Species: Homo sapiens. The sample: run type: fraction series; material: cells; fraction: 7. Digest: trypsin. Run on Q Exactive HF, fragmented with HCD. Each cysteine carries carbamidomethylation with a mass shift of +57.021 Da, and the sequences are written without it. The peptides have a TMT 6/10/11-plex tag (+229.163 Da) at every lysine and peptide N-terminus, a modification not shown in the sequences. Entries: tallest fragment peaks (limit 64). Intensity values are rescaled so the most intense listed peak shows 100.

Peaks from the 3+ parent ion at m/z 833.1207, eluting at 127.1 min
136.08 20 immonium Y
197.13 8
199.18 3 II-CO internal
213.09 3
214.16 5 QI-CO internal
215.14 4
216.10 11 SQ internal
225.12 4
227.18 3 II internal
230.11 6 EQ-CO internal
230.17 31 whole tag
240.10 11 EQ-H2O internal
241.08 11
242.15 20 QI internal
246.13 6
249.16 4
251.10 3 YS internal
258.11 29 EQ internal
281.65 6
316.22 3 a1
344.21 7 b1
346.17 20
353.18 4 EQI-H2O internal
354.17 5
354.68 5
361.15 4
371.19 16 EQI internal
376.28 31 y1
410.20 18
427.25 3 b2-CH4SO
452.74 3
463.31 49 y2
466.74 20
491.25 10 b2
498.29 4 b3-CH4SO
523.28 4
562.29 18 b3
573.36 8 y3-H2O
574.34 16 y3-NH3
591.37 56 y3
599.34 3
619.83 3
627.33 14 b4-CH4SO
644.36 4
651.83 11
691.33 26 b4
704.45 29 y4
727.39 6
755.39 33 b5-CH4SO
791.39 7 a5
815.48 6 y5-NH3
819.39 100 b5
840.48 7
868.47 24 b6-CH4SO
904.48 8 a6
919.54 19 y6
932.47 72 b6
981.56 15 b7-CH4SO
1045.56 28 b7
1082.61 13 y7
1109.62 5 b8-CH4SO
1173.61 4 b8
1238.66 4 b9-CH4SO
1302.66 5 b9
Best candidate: NM(+15.99)AEQIIQEIYSQIQSK, probability 99%
Precursor error: +4.1 ppm
Matched intensity: 83%
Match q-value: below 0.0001
Protein match: Transketolase (TKT, P29401)
Observed mass: 2496.340 Da
Order taken from the database: S12-Q13